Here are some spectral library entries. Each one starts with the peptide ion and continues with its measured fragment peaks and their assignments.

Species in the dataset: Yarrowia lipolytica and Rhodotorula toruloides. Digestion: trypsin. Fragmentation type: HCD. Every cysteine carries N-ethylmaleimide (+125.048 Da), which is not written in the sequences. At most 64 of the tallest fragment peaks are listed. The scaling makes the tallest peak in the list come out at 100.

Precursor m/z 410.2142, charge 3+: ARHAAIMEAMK
110.070 9 H immonium
114.091 4
115.086 2
120.080 3
129.101 7 y1-H2O
130.085 7 y1-NH3
147.112 8 y1
159.112 100
178.325 2
183.105 2 b3 2+
187.106 13
211.118 3 b2-NH3
218.624 11 b4 2+
228.145 3 b2
239.113 10
240.143 5
252.132 2
254.141 10 b5 2+
261.089 5
267.133 3
278.153 6 y2
296.688 4
299.104 2
305.134 2
308.146 4
310.684 6 b6 2+
317.152 3
322.154 2
331.150 2
332.127 10 MEA internal
337.211 2 a3
340.158 2
349.191 4 y3
350.145 5
365.204 14 b3
367.171 7
376.205 3 b7 2+
386.182 9
404.193 11
423.193 2
436.240 8 b4
440.726 5 b8 2+
445.210 2 AIME internal
450.207 3
451.195 6
460.221 3 y4-H2O
468.216 3
476.246 2 b9 2+
478.231 9 y4
479.283 6 a5
487.228 4
505.238 7
507.277 25 b5
592.367 4 a6
597.278 6
598.262 8
609.272 15 y5
615.287 22
616.272 17
620.361 12 b6
633.298 24
722.358 7 y6
793.396 2 y7
880.446 3 b8
P(correct): 99%

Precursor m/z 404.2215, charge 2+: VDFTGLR
110.070 12
116.070 4
120.080 32 F immonium
129.101 7
132.080 3
136.075 14
143.117 8
158.092 5 y1-NH3
169.096 22
173.128 4
175.118 25 y1
178.327 4
187.106 24 a2
199.180 11
215.102 24 b2
215.138 7
221.126 4 FT-CO internal
225.558 3
228.928 6
229.024 4
230.923 8
234.145 4
235.106 5
245.125 6
245.931 3
249.122 4 FT internal
273.123 3
276.167 5
288.203 4 y2
289.161 6
306.021 17
307.897 6
316.158 4
323.907 26
323.946 5
325.901 98
325.944 6
325.981 5
328.195 4 y3-NH3
333.817 5
337.197 3
338.174 3
343.803 5
343.861 27
343.912 12
345.224 23 y3
347.179 4
361.173 4
361.811 6
385.906 5
386.216 5
387.200 4
429.243 4 y4-NH3
439.844 4
442.766 7
446.272 30 y4
564.352 9
579.299 9
580.297 13
593.341 100 y5
607.340 4
690.360 9 y6-H2O
693.384 12
708.366 85 y6
P(correct): 99%

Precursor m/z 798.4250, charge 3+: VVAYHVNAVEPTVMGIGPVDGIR
110.071 8 H immonium
136.075 6 Y immonium
171.112 6 VA internal
175.118 9 y1
178.320 22
181.096 8 PT-H2O internal
199.106 7 PT internal
280.164 12 y5 2+
298.174 6 PTV internal
328.685 7 y6 2+
345.223 25 y3
372.154 6
393.259 8
419.749 11
421.254 12
455.399 6
460.251 16 y4
536.802 7
540.331 9
541.789 7 b10 2+
568.322 10
631.831 21 b12-H2O 2+
656.366 78 y6
669.374 8 b6
681.366 19 b13-H2O 2+
699.305 7
701.431 17
704.045 11
713.393 90 y7
723.050 28
755.893 9 b14 2+
780.379 7
784.397 9 b15 2+
786.761 11
789.380 8
792.432 44 parent-H2O 3+
805.943 12
826.473 17 y8
834.459 15
838.484 27
854.449 25 b8
883.495 68 y9
884.992 8
909.520 21
913.495 46
953.520 43 b9
987.032 30
997.614 8
1014.536 53 y10
1019.245 7
1072.590 27
1082.558 100 b10
1113.604 14 y11
1125.668 17
1143.623 21
1224.690 7
1262.650 12 b12-H2O
1280.657 13 b12
1311.708 9 y13
1343.744 12
1361.744 9
1379.701 9
1567.790 11 b15
1799.536 7
P(correct): 99%